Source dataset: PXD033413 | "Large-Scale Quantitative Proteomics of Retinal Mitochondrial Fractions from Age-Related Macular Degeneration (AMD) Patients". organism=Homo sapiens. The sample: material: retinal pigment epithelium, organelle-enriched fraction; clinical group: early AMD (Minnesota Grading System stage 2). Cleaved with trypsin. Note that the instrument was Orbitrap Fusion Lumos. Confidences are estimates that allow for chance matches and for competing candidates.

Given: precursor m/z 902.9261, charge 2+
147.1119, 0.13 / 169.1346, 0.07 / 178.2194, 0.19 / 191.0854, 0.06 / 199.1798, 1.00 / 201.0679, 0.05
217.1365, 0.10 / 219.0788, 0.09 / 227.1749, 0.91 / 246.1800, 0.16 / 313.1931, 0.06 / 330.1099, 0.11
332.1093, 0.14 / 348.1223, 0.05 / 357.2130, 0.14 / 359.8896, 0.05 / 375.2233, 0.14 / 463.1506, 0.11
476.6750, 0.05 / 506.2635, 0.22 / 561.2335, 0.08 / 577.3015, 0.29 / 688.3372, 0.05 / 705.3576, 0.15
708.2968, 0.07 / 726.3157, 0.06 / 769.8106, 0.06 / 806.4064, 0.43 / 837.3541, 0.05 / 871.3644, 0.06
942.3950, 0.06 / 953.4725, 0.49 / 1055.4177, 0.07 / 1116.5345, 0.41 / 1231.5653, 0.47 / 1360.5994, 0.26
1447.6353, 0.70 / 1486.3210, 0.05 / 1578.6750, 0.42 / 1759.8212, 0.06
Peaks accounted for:
a2 199.18
b2 227.17
y12 1447.64
y8 953.47
y10 1231.57
y7 806.41
y13 1578.68
y9 1116.53
y5 577.30
y11 1360.60
y4 506.26
y2 246.18
y6 705.36
y3-H2O 357.21
internal SED 332.11
y3 375.22
y1 147.11
internal MSED 463.15
internal MSE-H2O 330.11
internal MS 219.08
internal MS-CO 191.09
internal MSE 348.12
y6-NH3 688.34
internal MS-H2O 201.07
Candidate peptides:
#1 LLMSEDYFTQAMEVK [0.99]
PTMs: none
Chemical formula: C80H125N17O26S2
Error: -2.6 ppm
Backbone bonds with an ion: 13 of 14
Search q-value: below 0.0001
Protein match: Leucine-rich PPR motif-containing protein, mitochondrial (LRPPRC, P42704)
Residues: 1076-1090
Taxon: Homo sapiens